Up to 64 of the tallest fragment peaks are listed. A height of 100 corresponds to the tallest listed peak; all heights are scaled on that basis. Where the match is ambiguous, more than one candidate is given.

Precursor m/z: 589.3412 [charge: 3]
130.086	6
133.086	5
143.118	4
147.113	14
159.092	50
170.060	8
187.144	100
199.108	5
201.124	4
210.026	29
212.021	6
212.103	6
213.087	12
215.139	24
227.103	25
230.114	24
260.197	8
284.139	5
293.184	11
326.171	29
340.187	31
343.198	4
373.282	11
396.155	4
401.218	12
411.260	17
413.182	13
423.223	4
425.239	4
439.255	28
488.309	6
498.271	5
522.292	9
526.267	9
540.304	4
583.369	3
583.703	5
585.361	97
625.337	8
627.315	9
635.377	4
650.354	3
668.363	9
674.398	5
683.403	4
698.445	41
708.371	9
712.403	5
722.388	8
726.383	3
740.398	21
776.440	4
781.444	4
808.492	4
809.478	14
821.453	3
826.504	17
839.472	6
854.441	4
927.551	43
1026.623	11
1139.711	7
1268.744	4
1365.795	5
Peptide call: TIWPELVTQLPDLIK
How sure: 0.99
Mods: none; Formula: C84H136N18O23; Cleavages seen: 13 of 14; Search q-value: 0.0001; Source protein: Flotillin family inner membrane protein sll1021 (sll1021, P72929); Protein's organism: Synechocystis sp.; Neutral mass: 1765.002 Da; Order taken from the database: T1-I2
Identified fragments: 130.086: y1-NH3, 147.113: y1, 159.092: W immonium, 187.144: y3 2+, 199.108: internal-PE-CO, 201.124: internal-VT, 212.103: internal-TQ-H2O, 213.087: internal-PD, 215.139: b2, 227.103: internal-PE, 230.114: internal-TQ, 260.197: y2, 284.139: internal-WP, 293.184: y5 2+, 326.171: internal-LPD, 340.187: internal-PEL, 343.198: internal-TQL, 373.282: y3, 401.218: b3, 413.182: internal-WPE, 439.255: internal-PELV, 488.309: y4, 498.271: b4, 526.267: internal-IWPE, 540.304: internal-PELVT, 585.361: y5, 627.315: b5, 668.363: internal-PELVTQ, 674.398: y12-H2O 2+, 683.403: y12 2+, 698.445: y6, 712.403: a6, 722.388: b6-H2O, 740.398: b6, 776.440: y13 2+, 808.492: y7-H2O, 809.478: y7-NH3, 821.453: b7-H2O, 826.504: y7, 839.472: b7, 927.551: y8, 1026.623: y9, 1139.711: y10, 1268.744: y11, 1365.795: y12

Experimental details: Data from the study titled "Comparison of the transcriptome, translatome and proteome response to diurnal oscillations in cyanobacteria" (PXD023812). Origin (species): Synechocystis sp. PCC 6803 substr. GT-I. Sample details: strain: PCC 6803 substrain GT-I; material: cells; medium: BG-11; setting: turbidostat photobioreactor, artificial day-night light regime, 7% CO2. Digestion of the proteins employed trypsin. Spectra from Q Exactive HF, fragmentation method HCD.